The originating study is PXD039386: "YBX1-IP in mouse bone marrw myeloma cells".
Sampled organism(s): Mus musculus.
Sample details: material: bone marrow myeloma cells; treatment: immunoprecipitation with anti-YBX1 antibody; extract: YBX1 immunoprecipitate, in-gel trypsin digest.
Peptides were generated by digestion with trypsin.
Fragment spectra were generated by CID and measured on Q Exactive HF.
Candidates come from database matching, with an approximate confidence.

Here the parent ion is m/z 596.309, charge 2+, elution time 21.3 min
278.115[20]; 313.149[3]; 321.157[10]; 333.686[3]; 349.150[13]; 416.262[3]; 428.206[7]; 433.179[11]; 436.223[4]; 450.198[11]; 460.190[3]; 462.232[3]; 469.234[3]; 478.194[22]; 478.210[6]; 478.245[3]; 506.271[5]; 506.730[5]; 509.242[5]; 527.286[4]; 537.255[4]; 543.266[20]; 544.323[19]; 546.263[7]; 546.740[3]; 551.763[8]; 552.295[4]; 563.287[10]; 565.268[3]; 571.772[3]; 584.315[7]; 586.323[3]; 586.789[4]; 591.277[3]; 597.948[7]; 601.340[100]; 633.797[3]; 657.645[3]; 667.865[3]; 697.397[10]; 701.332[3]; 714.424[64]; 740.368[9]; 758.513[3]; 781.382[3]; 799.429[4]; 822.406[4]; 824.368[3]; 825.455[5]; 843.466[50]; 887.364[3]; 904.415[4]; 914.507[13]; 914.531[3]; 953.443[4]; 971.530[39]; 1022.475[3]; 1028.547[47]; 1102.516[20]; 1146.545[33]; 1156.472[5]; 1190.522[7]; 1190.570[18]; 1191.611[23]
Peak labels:
y5+ 601.340
y6+ 714.424
y7+ 843.466
y10+ 1028.547
y9+ 971.530
p+ 1191.611
b5+ 478.194
b3+ 278.115
y4+ 544.323
y8+ 914.507
b4+ 349.150
a5+ 450.198
a4+ 321.157
y6-NH3+ 697.397
y5-NH3+ 584.315
y7-H2O+ 825.455
y10-NH3++ 506.271
b9+ 904.415
y4-NH3+ 527.286
b6+ 591.277
y3+ 416.262
Top hit: YGGAEIGQQIR
How sure: high, 99%
Alternative assignments: n/a
Mods: none; Theoretical neutral mass: 1190.6044 Da; Explained intensity: 64%; Bonds covered: 9 of 10; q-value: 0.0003; Precursor neutral mass: 1190.603 Da